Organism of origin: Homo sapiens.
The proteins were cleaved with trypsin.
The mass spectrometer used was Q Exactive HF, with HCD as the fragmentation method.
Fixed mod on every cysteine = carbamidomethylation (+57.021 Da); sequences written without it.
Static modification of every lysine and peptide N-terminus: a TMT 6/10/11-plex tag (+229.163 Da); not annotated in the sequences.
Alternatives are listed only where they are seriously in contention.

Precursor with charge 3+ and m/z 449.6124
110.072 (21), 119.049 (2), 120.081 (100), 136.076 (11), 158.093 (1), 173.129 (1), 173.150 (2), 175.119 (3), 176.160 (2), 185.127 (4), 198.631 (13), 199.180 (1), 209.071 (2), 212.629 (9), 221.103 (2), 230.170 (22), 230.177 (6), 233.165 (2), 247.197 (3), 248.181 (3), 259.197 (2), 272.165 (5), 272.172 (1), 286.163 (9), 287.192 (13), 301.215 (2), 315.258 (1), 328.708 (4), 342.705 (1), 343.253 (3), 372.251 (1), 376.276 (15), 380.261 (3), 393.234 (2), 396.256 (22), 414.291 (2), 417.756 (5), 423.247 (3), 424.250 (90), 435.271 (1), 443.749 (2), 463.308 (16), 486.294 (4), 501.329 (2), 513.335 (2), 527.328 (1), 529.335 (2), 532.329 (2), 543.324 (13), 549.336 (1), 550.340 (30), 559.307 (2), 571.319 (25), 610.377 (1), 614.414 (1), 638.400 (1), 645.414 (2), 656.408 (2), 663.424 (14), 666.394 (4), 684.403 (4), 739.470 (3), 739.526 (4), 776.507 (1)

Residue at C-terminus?
K, lysine.

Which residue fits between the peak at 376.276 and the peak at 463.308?
For a gap of 87.032, the match is serine (S), with residue mass 87.032.

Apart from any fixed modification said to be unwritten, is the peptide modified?
No modification to report.

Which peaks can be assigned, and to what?
y1	376.276
y2	463.308
y3	550.340
y4	663.424
y5	776.507
b1	287.192
b2	424.250
b2++	212.629
b3	571.319
b3++	286.163
b4	684.403
b4++	342.705
y3-H2O	532.329
y4-H2O	645.414
b4-H2O	666.394
a1	259.197
a2	396.256
a3	543.324
a4	656.408
imm. H	110.072
imm. F	120.081
tag ion	230.170

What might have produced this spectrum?
  GHFLLSSK (confidence 99%)

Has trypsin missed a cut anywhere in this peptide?
It has none.

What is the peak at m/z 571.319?
The peak at m/z 571.319 is b3: the first 3 residues (GHF), charge 1+.

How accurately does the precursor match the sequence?
The m/z should be 449.6114 in theory, so the error is +2.2 ppm.